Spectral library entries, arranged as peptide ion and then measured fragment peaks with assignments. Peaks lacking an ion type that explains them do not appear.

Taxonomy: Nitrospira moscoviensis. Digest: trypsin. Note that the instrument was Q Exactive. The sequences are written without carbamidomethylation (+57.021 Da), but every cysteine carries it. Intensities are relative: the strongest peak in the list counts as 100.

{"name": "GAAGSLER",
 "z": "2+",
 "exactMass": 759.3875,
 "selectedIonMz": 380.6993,
 "peak_list": [[86.097, 100, "immonium L/I"], [101.071, 73, "a2"], [112.087, 5, "immonium R-NH3"], [115.087, 12, "internal AA-CO"], [129.065, 65, "b2"], [143.081, 14, "internal AA"], [158.092, 8, "y1-NH3"], [175.118, 31, "y1"], [200.102, 5, "b3"], [216.097, 8, "internal AGS"], [287.133, 5, "y2-NH3"], [417.241, 6, "y3"], [504.276, 11, "y4"], [561.297, 35, "y5"], [632.331, 24, "y6"]]}
Confidence: 99%

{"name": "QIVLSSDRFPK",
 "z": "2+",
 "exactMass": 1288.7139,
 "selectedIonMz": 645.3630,
 "peak_list": [[101.071, 46, "a1"], [112.087, 18, "immonium R-NH3"], [129.102, 50, "y1-H2O"], [130.086, 21, "y1-NH3"], [147.112, 25, "y1"], [213.159, 17, "internal IV"], [214.153, 100, "a2"], [224.139, 37, "b2-H2O"], [242.149, 42, "b2"], [323.206, 32, "b3-H2O"], [547.332, 23, "y4"], [636.848, 28, "parent-NH3²⁺"], [836.416, 69, "y7"], [949.493, 47, "y8"], [1048.560, 56, "y9"]]}
Confidence: 99%

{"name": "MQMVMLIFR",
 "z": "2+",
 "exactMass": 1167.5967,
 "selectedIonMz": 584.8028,
 "peak_list": [[84.045, 6, "immonium Q-NH3"], [86.097, 44, "immonium L/I"], [104.053, 100, "immonium M"], [112.087, 9, "immonium R-NH3"], [120.080, 56, "immonium F"], [158.092, 7, "y1-NH3"], [175.118, 27, "y1"], [203.120, 8, "internal MV-CO"], [231.115, 8, "internal MV"], [243.079, 18, "b2-NH3"], [260.105, 46, "b2"], [305.159, 9, "y2-NH3"], [322.185, 9, "y2"], [344.196, 7, "internal VML"], [362.155, 9, "internal MVM"], [391.144, 8, "b3"], [435.269, 8, "y3"], [475.238, 6, "internal MVML"], [548.356, 16, "y4"], [679.394, 26, "y5"], [778.459, 28, "y6"], [909.501, 51, "y7"], [1020.528, 7, "y8-NH3"]]}
Confidence: 99%